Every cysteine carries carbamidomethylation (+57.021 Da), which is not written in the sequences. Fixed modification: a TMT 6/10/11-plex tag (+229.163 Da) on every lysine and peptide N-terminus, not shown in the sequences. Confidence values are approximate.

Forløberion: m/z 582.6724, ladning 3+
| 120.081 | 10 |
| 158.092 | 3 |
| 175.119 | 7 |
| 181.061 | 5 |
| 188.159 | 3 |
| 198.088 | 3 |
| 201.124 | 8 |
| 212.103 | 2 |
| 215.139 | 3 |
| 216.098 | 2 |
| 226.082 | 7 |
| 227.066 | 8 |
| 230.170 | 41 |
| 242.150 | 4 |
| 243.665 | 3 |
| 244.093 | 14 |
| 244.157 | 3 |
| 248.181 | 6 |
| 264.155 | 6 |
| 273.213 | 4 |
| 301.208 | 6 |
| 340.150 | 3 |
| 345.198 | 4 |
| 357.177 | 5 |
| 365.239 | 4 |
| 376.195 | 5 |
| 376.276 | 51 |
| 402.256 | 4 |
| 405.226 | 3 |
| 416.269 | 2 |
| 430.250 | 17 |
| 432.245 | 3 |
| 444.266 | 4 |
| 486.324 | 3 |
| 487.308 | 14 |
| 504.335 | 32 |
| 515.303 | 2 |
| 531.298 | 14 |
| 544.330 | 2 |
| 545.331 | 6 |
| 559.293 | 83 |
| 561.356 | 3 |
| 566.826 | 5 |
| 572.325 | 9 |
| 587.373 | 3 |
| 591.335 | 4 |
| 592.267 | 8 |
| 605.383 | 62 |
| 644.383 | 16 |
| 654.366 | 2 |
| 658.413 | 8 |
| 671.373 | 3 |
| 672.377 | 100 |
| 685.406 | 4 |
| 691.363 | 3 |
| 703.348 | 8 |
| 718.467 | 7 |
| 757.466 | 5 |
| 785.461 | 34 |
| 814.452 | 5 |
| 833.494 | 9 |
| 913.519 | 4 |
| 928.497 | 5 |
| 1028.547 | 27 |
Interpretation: AEELIQDITQK (secure, 99%)
Modified residues: only the fixed ones
Chemical formula: C71[13C]8H134N16[15N]2O25
Theoretical neutral mass: 1744.9977 Da
Share of listed intensity explained: 77%
Cleavages seen: 10 of 10
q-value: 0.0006
Source protein: Ezrin (EZR, P15311)
Position in protein: 90-100
Protein's organism: Homo sapiens
Residues whose order the peaks leave open: none
Peak annotations: 376.276 is y_1 | 504.335 is y_2 | 605.383 is y_3 | 718.467 is y_4 | 833.494 is y_5 | 301.208 is b_1 | 430.250 is b_2 | 559.293 is b_3 | 672.377 is b_4 | 785.461 is b_5 | 913.519 is b_6 | 1028.547 is b_7 | 486.324 is y_2-H2O | 487.308 is y_2-NH3 | 244.157 is y_2-NH3(2+) | 587.373 is y_3-H2O | 654.366 is b_4-H2O | 273.213 is a_1 | 402.256 is a_2 | 531.298 is a_3 | 644.383 is a_4 | 757.466 is a_5 | 215.139 is internal IT | 216.098 is internal QD-CO | 242.150 is internal IQ | 244.093 is internal QD | 357.177 is internal IQD | 230.170 is cleaved tag

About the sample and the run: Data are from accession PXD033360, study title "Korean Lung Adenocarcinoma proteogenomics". Sample: Homo sapiens. Sample details: material: lung tissue; clinical group: never-smoker lung adenocarcinoma without EGFR or ALK alteration; extract: tryptic peptides, high-pH reversed-phase fraction, global proteome; fraction: 14. Cleavage enzyme: trypsin. Data were collected with HCD fragmentation on Q Exactive.